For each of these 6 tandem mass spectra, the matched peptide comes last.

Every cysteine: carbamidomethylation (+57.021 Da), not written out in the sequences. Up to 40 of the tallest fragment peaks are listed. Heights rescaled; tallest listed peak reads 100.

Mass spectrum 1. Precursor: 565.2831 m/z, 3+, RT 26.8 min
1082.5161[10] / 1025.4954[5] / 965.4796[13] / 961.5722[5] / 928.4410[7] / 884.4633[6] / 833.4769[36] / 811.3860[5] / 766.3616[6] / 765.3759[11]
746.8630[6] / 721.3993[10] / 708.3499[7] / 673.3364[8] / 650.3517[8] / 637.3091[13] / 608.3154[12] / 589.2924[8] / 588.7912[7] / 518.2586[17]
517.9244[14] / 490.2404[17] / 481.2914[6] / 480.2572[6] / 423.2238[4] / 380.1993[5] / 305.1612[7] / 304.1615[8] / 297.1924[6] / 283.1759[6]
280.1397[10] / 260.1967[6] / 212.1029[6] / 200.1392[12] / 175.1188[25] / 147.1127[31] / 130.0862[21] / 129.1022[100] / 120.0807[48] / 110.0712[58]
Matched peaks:
147.1127: y1 +K
260.1967: y2 +I
650.3517: y5 +FDQ
765.3759: y6 +D
928.4410: y7 +Y
1025.4954: y8 +P
1082.5161: y9 +G
517.9244: y13^3+
280.1397: b3 +AAH
129.1022: y1-H2O
130.0862: y1-NH3
283.1759: KGP internal
110.0712: imm(H)
120.0807: imm(F)
518.2586: y13^3+ 13C
Proposed peptide: AAHGFKGPYDFDQIK 0.99
Matched intensity: 59%
Precursor neutral mass: 1692.827 Da
Order taken from the database: G4-K6, F11-Q13

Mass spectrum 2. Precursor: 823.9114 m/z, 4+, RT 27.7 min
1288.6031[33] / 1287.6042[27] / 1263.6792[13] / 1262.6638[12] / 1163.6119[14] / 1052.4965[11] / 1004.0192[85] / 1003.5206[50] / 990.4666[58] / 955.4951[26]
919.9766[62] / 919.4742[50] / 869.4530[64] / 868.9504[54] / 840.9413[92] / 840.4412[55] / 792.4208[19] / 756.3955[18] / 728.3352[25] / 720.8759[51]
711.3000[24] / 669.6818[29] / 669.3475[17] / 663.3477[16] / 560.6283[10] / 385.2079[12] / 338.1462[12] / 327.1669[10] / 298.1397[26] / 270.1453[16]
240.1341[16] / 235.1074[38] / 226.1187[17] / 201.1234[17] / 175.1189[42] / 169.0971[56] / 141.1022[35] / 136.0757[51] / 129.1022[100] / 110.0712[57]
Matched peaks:
175.1189: y1 +R
720.8759: y12^2+
756.3955: y13^2+ +A
840.4412: y15^2+ +PA
560.6283: y15^3+
868.9504: y16^2+ +G
919.4742: y17^2+ +T
1003.5206: y19^2+ +PA
669.3475: y19^3+
728.3352: b6
990.4666: b8 +VY
1287.6042: b11 +PAE
869.4530: y7-NH3
663.3477: y11-H2O^2+
169.0971: b2-H2O
201.1234: LS internal
226.1187: GPA internal
235.1074: SF internal
240.1341: PAA internal
270.1453: PAT internal
298.1397: PAE internal
327.1669: PATG internal
110.0712: imm(H)
136.0757: imm(Y)
669.6818: y19^3+ 13C
840.9413: y15^2+ 13C
919.9766: y17^2+ 13C
1004.0192: y19^2+ 13C
1288.6031: b11 13C
Proposed peptide: VSFQHEVYPAEPATGPAAPSQELEERPLSR 0.90
Matched intensity: 80%
Precursor neutral mass: 3291.616 Da
Order taken from the database: V1-E6, V7-Y8, P9-E11, P12-A13, P16-A17, P19-S29

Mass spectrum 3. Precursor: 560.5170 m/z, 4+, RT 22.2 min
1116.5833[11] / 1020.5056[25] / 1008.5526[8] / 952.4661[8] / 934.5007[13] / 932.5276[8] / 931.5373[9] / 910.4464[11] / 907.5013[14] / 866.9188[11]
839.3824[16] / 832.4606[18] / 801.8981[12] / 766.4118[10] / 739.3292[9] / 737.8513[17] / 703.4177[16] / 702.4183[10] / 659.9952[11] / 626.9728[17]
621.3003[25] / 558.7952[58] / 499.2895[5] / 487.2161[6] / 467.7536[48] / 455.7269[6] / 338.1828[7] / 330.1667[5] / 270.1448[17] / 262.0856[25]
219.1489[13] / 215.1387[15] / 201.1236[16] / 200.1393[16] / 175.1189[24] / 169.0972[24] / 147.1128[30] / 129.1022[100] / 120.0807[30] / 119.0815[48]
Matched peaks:
147.1128: y1 +K
1116.5833: y11
558.7952: y11^2+
737.8513: y14^2+ +END
801.8981: y15^2+ +K
626.9728: y17^3+ +FE
659.9952: y18^3+ +V
262.0856: b2 +TC
129.1022: y1-H2O
487.2161: KEND internal
120.0807: imm(F)
Proposed peptide: TCVFEKENDPSVMRSPSAGK 0.90
Matched intensity: 41%
Precursor neutral mass: 2238.039 Da
Order taken from the database: T1-C2, F4-E5, E7-D9, P10-G19

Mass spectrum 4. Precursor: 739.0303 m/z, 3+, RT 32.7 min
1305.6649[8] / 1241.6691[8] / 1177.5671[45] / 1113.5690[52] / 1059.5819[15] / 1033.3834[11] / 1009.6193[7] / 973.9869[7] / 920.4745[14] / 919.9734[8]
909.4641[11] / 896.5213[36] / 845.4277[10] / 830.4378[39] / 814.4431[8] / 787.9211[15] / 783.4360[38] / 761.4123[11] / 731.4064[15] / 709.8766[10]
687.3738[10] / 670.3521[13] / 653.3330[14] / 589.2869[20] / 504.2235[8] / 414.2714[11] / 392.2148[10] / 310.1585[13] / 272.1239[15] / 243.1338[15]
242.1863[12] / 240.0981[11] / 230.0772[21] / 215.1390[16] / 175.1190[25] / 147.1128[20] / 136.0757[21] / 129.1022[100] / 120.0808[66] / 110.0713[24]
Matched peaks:
175.1190: y1 +R
830.4378: y8
1059.5819: y10 +TK
687.3738: y14^2+
919.9734: y18^2+
230.0772: b2 +ND
272.1239: PSS internal
120.0808: imm(F)
920.4745: y18^2+ 13C
Proposed peptide: NDFGNFFGSAVTKPSSSVTPR 0.90
Matched intensity: 26%
Precursor neutral mass: 2214.069 Da
Order taken from the database: N1-D2, G4-F7, G8-V11, T12-K13, P14-P20

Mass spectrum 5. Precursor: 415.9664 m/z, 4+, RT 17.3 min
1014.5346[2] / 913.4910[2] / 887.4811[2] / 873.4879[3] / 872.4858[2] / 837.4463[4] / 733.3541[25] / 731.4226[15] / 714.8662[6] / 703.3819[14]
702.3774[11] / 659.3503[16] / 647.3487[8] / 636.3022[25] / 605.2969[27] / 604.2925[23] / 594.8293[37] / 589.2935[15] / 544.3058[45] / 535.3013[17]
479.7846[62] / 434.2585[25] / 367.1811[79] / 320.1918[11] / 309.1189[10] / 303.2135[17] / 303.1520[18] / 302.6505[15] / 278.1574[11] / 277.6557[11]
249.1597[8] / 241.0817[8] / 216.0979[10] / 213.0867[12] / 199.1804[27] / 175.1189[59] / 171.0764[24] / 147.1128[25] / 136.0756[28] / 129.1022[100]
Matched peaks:
175.1189: y1 +R
303.2135: y2 +K
434.2585: y3 +M
731.4226: y6 +PSI
479.7846: y8^2+ +AR
320.1918: y8^3+
544.3058: y9^2+ +E
594.8293: y10^2+ +T
659.3503: y11^2+ +E
216.0979: b2 +QS
535.3013: y9-H2O^2+
714.8662: y12-NH3^2+
605.2969: b11-H2O^2+
Proposed peptide: QSQETEARPSIMKR 0.99
Matched intensity: 40%
Precursor neutral mass: 1659.836 Da
Order taken from the database: Q1-S2, A7-R8, P9-I11

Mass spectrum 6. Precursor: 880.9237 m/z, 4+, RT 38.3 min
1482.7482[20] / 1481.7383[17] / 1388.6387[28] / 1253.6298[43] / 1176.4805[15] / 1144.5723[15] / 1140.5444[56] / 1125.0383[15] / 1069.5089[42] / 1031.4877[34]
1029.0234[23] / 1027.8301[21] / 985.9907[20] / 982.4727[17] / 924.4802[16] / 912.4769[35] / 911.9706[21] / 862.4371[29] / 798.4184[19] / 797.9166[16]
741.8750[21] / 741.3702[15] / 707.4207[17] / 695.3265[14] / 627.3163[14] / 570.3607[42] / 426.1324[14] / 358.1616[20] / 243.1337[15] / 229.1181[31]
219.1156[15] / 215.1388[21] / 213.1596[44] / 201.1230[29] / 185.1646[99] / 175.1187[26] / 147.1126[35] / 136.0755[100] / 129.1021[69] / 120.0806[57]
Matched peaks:
147.1126: y1 +K
570.3607: y5
707.4207: y6 +H
982.4727: y8 +CD
1069.5089: y9 +S
1140.5444: y10 +A
1253.6298: y11 +L
627.3163: y11^2+
1481.7383: y13 +DI
741.3702: y13^2+
797.9166: y14^2+ +I
862.4371: y15^2+ +E
911.9706: y16^2+ +V
213.1596: b2 +VI
1031.4877: b9
1144.5723: b10 +L
1388.6387: b12 +ED
129.1021: y1-H2O
185.1646: a2
201.1230: ID-CO internal
215.1388: EL-CO internal
229.1181: ID internal
243.1337: EL internal
358.1616: LED internal
426.1324: DYM[Oxidation] internal
136.0755: imm(Y)
741.8750: y13^2+ 13C
798.4184: y14^2+ 13C
912.4769: y16^2+ 13C
1482.7482: y13 13C
Proposed peptide: VIDTKSEEELEDYM[Oxidation]VEIDILASCDHPNIVK 0.99
Matched intensity: 81%
Precursor neutral mass: 3519.666 Da
Order taken from the database: V1-I2, D3-E9, E11-D12, Y13-M14, D18-I19, C23-D24, P26-V29

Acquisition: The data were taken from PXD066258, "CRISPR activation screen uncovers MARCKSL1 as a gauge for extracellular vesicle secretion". The sample was taken from Homo sapiens. For digestion, trypsin was used. Dissociation method: HCD.